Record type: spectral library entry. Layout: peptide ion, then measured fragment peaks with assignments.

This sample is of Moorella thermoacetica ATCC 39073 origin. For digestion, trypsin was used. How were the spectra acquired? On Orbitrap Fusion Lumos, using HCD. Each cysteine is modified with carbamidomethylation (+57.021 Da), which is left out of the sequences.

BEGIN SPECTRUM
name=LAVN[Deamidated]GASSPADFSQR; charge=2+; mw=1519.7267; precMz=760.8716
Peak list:
129.10=7.9%,131.12=7.7%,
136.08=5.7%,143.12=13.8% <internal AV-CO>,
147.11=11.2%,157.13=23.3% <a2>,
171.11=13.2% <internal AV>,175.12=14.3% <y1>,
178.25=19.2%,185.13=47.2% <b2>,
197.13=6.8%,201.09=12.3%,
215.10=5.6% <internal VN[Deamidated]>,225.12=6.1%,
242.15=37.9%,244.09=11.0% <internal N[Deamidated]GA>,
260.20=20.5%,272.12=7.3% <internal VN[Deamidated]G>,
284.20=5.9% <b3>,286.14=9.2% <internal AVN[Deamidated]>,
315.13=7.4%,332.13=14.7%,
343.20=5.7%,353.18=7.3%,
357.17=8.8%,370.21=7.6%,
371.19=32.7%,389.15=5.7%,
390.21=9.0% <y3>,391.24=35.6%,
409.21=7.4%,410.70=5.8% <y7^2>,
426.24=20.3%,428.21=10.1%,
439.26=7.6%,457.21=6.1%,
474.24=13.2%,502.23=39.7%,
520.28=13.2%,533.24=10.7%,
534.24=17.8%,537.28=44.4% <y4>,
570.30=8.3%,587.32=9.7%,
591.32=16.1%,602.32=6.8%,
615.32=15.2%,652.31=10.4% <y5>,
673.36=9.6%,810.42=12.7%,
820.40=100.0% <y7>,907.43=49.4% <y8>,
938.43=5.8%,973.48=13.4%,
994.46=83.1% <y9>,1037.50=9.6%,
1044.53=12.1%,1065.50=20.6% <y10>,
1122.52=54.3% <y11>,1207.58=7.1%,
1219.55=6.5%,1237.55=65.0% <y12>,
1278.64=9.8%,1336.61=12.3% <y13>
END SPECTRUM
Est. probability: 0.99

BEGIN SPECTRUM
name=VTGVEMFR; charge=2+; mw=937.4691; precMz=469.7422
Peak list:
120.08=2.6% <imm F>,128.11=13.6%,
129.10=4.6% <internal GV-CO>,131.08=1.2% <internal TG-CO>,
136.08=1.8%,138.09=2.8%,
155.12=2.5%,157.10=2.1% <internal GV>,
158.09=2.0% <y1-NH3>,159.08=2.7% <internal TG>,
159.09=1.9%,173.13=25.8% <a2>,
175.12=8.4% <y1>,178.24=1.4%,
183.11=3.3% <b2-H2O>,197.13=1.0%,
199.18=4.3%,201.12=14.0% <b2>,
227.10=1.1%,227.18=4.4%,
240.13=9.3% <b3-H2O>,243.13=2.5%,
258.15=3.2% <b3>,286.14=3.7% <internal GVE>,
305.16=5.7% <y2-NH3>,306.14=1.1%,
322.19=3.5% <y2>,329.22=2.4%,
341.18=1.2% <y5^2>,356.22=2.7%,
387.19=1.4% <internal TGVE>,411.20=1.2% <y7-H2O^2>,
417.18=1.0% <internal GVEM>,421.22=1.2%,
436.20=3.0% <y3-NH3>,453.23=13.9% <y3>,
564.26=3.7% <y4-H2O>,565.25=1.6% <y4-NH3>,
582.27=32.4% <y4>,681.34=10.9% <y5>,
721.34=3.3% <y6-NH3>,738.36=100.0% <y6>,
795.38=2.5%,805.37=1.2%,
821.40=4.0% <y7-H2O>,822.38=1.4% <y7-NH3>,
839.41=52.5% <y7>,849.39=6.4%
END SPECTRUM
Est. probability: 0.99